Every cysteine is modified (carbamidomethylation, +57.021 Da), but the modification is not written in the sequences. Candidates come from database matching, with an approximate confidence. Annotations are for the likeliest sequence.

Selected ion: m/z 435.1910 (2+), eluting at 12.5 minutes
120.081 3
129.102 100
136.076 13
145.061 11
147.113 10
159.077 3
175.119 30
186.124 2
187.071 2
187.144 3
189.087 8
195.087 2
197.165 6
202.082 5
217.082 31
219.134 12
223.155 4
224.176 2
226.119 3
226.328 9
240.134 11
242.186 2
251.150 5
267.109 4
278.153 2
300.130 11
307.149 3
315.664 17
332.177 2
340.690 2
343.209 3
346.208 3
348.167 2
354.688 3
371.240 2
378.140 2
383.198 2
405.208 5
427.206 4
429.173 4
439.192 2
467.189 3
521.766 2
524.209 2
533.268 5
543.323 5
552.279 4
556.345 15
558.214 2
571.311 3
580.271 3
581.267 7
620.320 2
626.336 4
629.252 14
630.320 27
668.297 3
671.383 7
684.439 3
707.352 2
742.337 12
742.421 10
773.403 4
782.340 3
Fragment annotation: [(175.119, "y1"), (581.267, "y5"), (668.297, "y6"), (782.340, "y8"), (145.061, "b2"), (202.082, "b3"), (136.076, "immonium Y")]
Peptide candidates:
- SGGSYGADR - 90%
Modifications: none
Chemical formula: C34H52N12O15
Calculated monoisotopic mass: 868.3675 Da
Error: -0.1 ppm
Matched intensity: 14%
Cleavages seen: 5 of 8
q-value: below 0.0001
Source protein: TATA-box binding protein associated factor 15 (Taf15, B2RYG5)
Residues: 430-438

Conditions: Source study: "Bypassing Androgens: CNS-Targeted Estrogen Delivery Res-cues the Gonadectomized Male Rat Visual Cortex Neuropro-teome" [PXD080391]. Sample source (organism): Rattus norvegicus. Visual cortex homogenized in 8 M urea, reduced, alkylated, trypsin digested, C18 cleanup; nanoLC on PepMap Neo C18 with Orbitrap Exploris 480, positive mode, DDA (90 min gradient) and DIA (60 min, variable 8 m/z windows). Sample conditions: strain: Brown Norway; material: visual cortex. Digestion was done with trypsin. Data acquired on Orbitrap Exploris 480.